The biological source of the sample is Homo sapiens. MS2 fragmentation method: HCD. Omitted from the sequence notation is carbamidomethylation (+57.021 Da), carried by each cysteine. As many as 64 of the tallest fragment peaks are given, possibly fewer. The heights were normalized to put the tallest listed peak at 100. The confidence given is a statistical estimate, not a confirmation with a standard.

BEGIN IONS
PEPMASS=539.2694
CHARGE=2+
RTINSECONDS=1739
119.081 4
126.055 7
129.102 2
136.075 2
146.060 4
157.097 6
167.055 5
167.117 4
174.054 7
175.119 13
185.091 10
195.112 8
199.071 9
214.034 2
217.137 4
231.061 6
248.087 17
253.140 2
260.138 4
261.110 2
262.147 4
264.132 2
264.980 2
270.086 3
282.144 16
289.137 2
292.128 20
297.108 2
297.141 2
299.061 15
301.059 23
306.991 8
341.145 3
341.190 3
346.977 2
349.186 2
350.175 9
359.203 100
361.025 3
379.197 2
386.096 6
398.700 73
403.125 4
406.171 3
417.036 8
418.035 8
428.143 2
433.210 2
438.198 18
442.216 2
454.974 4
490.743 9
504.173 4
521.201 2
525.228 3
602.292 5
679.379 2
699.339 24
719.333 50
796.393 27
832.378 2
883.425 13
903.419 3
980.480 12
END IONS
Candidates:
  PPSPPGADPSR [0.99]
Modified residues: none; Molecular formula: C46H72N14O16; Calculated mass: 1076.5251 Da; Explained intensity: 67%; Protein's organism: Homo sapiens; Observed mass: 1076.524 Da
Annotated peaks:
157.10  internal-PS-CO
167.12  a_2
175.12  y_1
185.09  internal-PS
195.11  b_2
264.13  b_3-H2O
282.14  b_3
341.15  internal-PGAD
341.19  y_3-H2O
350.18  y_7 2+
359.20  y_3
379.20  b_4
398.70  y_8 2+
433.21  y_9-H2O 2+
438.20  internal-PPGAD
442.22  y_9 2+
490.74  y_10 2+
525.23  internal-PGADPS
602.29  y_6
699.34  y_7
719.33  b_8
796.39  y_8
883.43  y_9
903.42  b_10
980.48  y_10